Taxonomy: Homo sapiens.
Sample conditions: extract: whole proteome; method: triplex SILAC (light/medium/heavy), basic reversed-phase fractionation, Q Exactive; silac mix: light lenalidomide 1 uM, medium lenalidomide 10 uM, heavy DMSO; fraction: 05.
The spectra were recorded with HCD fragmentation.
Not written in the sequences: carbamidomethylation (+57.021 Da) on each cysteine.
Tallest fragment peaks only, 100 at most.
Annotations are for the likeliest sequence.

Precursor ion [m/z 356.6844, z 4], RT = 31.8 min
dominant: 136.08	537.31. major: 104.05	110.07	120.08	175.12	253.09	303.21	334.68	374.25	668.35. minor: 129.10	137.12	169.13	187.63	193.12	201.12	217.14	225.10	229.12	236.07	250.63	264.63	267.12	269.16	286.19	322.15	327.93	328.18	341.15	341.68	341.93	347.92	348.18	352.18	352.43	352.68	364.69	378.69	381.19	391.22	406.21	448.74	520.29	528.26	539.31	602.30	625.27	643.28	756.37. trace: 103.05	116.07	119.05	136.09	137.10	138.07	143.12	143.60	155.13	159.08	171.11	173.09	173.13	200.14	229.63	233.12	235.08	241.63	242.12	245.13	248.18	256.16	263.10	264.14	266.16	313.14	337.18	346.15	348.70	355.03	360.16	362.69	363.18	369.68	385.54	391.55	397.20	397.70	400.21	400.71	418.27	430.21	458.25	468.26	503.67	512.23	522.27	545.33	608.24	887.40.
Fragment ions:
175.12	y1
303.21	y2
374.25	y3
187.63	y3(2+)
537.31	y4
269.16	y4(2+)
668.35	y5
334.68	y5(2+)
391.22	y6(2+)
448.74	y7(2+)
522.27	y8(2+)
327.93	y10(4+)
253.09	b2
381.19	b3
528.26	b4
264.63	b4(2+)
643.28	b5
322.15	b5(2+)
756.37	b6
378.69	b6(2+)
887.40	b7
286.19	y2-17
143.60	y2-17(2+)
520.29	y4-17
235.08	b2-18
363.18	b3-18
625.27	b5-18
313.14	b5-18(2+)
369.68	b6-18(2+)
225.10	a2
352.18	parent-18(4+)
352.43	parent-17(4+)
200.14	internal AK
201.12	internal DL-28
217.14	internal LM-28
229.12	internal DL
245.13	internal LM
263.10	internal FD
266.16	internal HK
104.05	imm M
110.07	imm H
120.08	imm F
136.08	imm Y
328.18	y10(4+)+i
352.68	parent-17(4+)+i
Possible identities:
* DHKFDLMYAKR (99%)
Chemical formula: C64H98N18O17S | Calculated mass: 1422.7078 Da | Mass error: +0.5 ppm | Bond coverage: 10 of 10 | Neutral mass: 1422.708 Da | Residues the ladder does not order: none